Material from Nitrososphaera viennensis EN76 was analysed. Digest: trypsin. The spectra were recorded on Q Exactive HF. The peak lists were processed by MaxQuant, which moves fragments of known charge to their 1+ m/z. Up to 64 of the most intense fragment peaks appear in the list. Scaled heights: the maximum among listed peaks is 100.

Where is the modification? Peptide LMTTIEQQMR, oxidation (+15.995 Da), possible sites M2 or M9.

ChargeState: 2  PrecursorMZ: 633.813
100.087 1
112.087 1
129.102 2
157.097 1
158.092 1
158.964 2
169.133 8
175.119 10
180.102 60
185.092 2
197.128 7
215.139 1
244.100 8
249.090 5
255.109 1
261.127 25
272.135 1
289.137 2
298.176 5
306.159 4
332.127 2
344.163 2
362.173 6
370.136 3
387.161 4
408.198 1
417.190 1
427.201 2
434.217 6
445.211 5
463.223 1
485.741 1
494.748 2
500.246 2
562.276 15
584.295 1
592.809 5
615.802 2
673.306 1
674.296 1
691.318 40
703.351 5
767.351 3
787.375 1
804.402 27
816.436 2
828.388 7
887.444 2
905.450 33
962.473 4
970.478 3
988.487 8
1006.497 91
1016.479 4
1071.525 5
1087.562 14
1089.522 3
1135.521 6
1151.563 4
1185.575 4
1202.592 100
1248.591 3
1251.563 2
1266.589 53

y(5) at 691.318, y(7) at 905.450 and y(8) at 1006.497: consistent with M2, not with M9. The site is M2: LM[Oxidation]TTIEQQMR.

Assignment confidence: very strong
Fragment ions: R-NH3 immonium (112.09), y(1)-NH3 (158.09), y(1) (175.12), b(2)-CH4SO (197.13), internal-TI (215.14), internal-M[Oxidation]T (249.09), b(2) (261.13), b(3)-CH4SO (298.18), y(2) (306.16), b(3)-H2O (344.16), b(3) (362.17), y(3)-NH3 (417.19), y(3) (434.22), b(4)-H2O (445.21), b(4) (463.22), y(8)-H2O^2 (494.75), y(4) (562.28), y(5)-H2O (673.31), y(5)-NH3 (674.30), y(5) (691.32), y(6)-NH3 (787.38), y(6) (804.40), y(7)-H2O (887.44), y(7) (905.45), y(8)-H2O (988.49), y(8) (1006.50), y(9)-H2O (1135.52)